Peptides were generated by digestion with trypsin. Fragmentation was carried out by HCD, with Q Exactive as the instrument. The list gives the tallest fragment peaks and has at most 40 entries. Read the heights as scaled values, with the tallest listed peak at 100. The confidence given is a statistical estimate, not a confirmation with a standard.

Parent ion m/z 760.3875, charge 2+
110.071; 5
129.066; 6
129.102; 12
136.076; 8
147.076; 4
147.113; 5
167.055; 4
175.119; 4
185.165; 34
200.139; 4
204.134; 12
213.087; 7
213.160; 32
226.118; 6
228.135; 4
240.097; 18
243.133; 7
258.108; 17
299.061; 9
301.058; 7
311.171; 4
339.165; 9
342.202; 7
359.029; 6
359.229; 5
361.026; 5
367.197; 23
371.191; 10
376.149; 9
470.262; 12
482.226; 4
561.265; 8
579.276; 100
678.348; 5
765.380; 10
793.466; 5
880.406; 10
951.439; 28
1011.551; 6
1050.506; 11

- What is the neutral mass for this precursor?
  Subtract 1.00728 from the m/z and multiply the result by 2: 1518.760 Da.

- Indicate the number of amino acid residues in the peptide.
  The peptide has 14 residues.

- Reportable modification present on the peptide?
  None to report.

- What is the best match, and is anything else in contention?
  * VLEQVADSVPDYGK: 99%

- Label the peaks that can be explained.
  y1-H2O 129.102, Y immonium 136.076, y1 147.113, a2 185.165, int QV-CO 200.139, y2 204.134, int PD 213.087, b2 213.160, int QV 228.135, int EQ-H2O 240.097, int LE 243.133, int EQ 258.108, b3 342.202, y3 367.197, int LEQ 371.191, int PDY 376.149, b4 470.262, y4 482.226, y5-H2O 561.265, y5 579.276, y6 678.348, y7 765.380, y8 880.406, y9 951.439, y10 1050.506

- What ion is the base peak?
  The ion observed at m/z 579.276 is y5. It represents the last 5 residues (PDYGK), charge 1+.

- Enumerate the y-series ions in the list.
  y1, y2, y3, y4, y5, y6, y7, y8, y9 and y10.

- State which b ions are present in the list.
  b2, b3 and b4.